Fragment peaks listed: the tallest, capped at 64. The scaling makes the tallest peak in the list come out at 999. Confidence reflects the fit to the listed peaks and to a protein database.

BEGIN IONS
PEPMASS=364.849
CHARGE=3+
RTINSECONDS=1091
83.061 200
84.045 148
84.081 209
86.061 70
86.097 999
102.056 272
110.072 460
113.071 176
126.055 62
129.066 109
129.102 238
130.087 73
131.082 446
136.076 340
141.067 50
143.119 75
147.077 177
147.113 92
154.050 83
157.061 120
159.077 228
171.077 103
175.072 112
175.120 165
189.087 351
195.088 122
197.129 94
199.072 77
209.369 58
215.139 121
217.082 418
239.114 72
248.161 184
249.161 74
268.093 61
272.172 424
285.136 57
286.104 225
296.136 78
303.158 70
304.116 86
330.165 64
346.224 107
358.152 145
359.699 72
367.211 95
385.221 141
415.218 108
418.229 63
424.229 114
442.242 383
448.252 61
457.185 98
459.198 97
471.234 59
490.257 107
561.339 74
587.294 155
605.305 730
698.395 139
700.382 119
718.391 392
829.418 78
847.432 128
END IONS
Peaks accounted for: 147.113: y1, 248.161: y2, 385.221: y3, 442.242: y4, 605.305: y5, 303.158: y5++, 718.391: y6, 359.699: y6++, 847.432: y7, 159.077: b2, 129.102: y1-H2O, 130.087: y1-NH3, 367.211: y3-H2O, 424.229: y4-H2O, 587.294: y5-H2O, 700.382: y6-H2O, 829.418: y7-H2O, 415.218: y7-H2O++, 141.067: b2-H2O, 131.082: a2, 147.077: int. SS-CO, 157.061: int. SS-H2O, 175.072: int. SS, 189.087: int. SE-CO, 195.088: int. GH, 199.072: int. SE-H2O, 217.082: int. SE, 239.114: int. HT, 286.104: int. SSE-H2O, 296.136: int. GHT, 304.116: int. SSE, 330.165: int. SEI, 358.152: int. YGH, 459.198: int. YGHT, 471.234: int. IYGH, 84.045: immonium E-H2O, 84.081: immonium K-NH3, 86.097: immonium L/I, 102.056: immonium E, 110.072: immonium H, 136.076: immonium Y
Leading candidate: ASSEIYGHTK
Certainty: near certain
Other possibilities: none close
Calculated monoisotopic mass: 1091.5247 Da; Matched intensity: 77%; Cleavages seen: 8 of 9; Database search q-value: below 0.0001; Observed mass: 1091.525 Da

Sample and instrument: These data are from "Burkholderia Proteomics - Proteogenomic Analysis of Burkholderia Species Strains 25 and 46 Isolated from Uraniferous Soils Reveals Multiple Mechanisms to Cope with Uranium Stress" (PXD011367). The material is from Burkholderia sp. H5.7(2011). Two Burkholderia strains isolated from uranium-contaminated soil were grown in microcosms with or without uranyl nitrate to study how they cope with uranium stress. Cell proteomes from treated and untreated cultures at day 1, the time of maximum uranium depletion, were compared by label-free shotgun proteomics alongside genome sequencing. The proteins underwent trypsin digestion. Source instrument: Q Exactive.